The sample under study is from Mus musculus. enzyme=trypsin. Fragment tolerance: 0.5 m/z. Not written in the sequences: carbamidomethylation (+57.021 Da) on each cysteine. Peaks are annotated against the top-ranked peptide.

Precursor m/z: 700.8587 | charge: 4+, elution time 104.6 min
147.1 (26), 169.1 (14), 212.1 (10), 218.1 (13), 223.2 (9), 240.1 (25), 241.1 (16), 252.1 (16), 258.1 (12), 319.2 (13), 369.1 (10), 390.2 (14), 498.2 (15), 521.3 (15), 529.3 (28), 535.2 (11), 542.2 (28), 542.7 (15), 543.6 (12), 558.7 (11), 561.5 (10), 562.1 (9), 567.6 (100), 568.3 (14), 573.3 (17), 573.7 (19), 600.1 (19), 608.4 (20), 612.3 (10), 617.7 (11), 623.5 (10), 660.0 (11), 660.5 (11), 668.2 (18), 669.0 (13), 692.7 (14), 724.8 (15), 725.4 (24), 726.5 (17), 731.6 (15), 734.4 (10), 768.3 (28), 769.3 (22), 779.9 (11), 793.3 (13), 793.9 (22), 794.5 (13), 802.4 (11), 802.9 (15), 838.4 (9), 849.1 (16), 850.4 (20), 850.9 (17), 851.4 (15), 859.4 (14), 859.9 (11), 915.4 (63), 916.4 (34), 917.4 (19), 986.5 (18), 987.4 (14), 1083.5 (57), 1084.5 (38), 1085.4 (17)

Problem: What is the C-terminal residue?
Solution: Lysine, written K.

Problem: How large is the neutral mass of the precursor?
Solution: It comes to 2799.406 Da, via (m/z − 1.00728) × 4.

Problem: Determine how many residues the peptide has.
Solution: A total of 24 residues.

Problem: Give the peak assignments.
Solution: {"915.4": "y8", "1083.5": "y10", "1084.5": "y10 13C", "916.4": "y8 13C", "768.3": "y7", "542.2": "y10²⁺", "147.1": "y1", "240.1": "b2-H2O", "608.4": "y6", "986.5": "y9", "498.2": "b4-H2O", "521.3": "y5", "987.4": "y9 13C", "390.2": "y4", "218.1": "y2", "319.2": "y3", "258.1": "b2", "802.4": "b13²⁺", "859.9": "b14²⁺", "612.3": "b5-NH3", "369.1": "b3-H2O", "838.4": "b7-H2O"}

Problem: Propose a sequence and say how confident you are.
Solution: EQEELKVRVELLHNPAFCSMATAK (confident, 99%)

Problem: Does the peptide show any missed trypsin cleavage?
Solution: 2 (after K6 and R8).

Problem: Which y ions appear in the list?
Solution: y1, y2, y3, y4, y5, y6, y7, y8, y9 and y10.

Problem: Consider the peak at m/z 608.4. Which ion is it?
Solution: m/z 608.4: y6, the last 6 residues (SMATAK), charge 1+.

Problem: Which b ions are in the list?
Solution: b2, b13 and b14.